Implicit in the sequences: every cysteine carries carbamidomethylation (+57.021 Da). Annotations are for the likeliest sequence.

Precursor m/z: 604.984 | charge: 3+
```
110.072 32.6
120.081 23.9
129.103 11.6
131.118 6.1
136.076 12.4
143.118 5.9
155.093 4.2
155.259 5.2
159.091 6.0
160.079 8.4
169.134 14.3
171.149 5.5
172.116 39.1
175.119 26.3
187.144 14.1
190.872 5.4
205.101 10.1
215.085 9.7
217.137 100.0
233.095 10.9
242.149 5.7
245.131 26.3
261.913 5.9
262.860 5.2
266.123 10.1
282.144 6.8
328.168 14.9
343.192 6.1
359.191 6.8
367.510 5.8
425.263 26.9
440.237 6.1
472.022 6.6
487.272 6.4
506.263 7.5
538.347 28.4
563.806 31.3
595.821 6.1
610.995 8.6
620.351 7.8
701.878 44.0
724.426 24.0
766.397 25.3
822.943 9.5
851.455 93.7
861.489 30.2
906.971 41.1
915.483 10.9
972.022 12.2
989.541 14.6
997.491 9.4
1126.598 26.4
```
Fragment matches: 851.46 (y13++) | 701.88 (y10++) | 906.97 (prec++) | 110.07 (imm(H)) | 563.81 (y8++) | 861.49 (y6) | 538.35 (y4) | 425.26 (y3) | 1126.60 (y8) | 175.12 (y1) | 766.40 (y11++) | 724.43 (y5) | 989.54 (y7) | 136.08 (imm(Y)) | 266.12 (internal HQ) | 822.94 (y12++) | 620.35 (y9++) | 282.14 (b3) | 159.09 (imm(W))
Top hit: [Gln->pyro-Glu]-QGLEYLHQHWILHR
Chance of being right: 0.99
Competing matches: none found
Modifications: cyclisation to pyroglutamate on the N-terminus
Elemental formula: C85H121N25O20
Explained intensity: 54%
Backbone bonds with an ion: 12 of 13

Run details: The biological material was derived from Homo sapiens. Fragmentation type: HCD.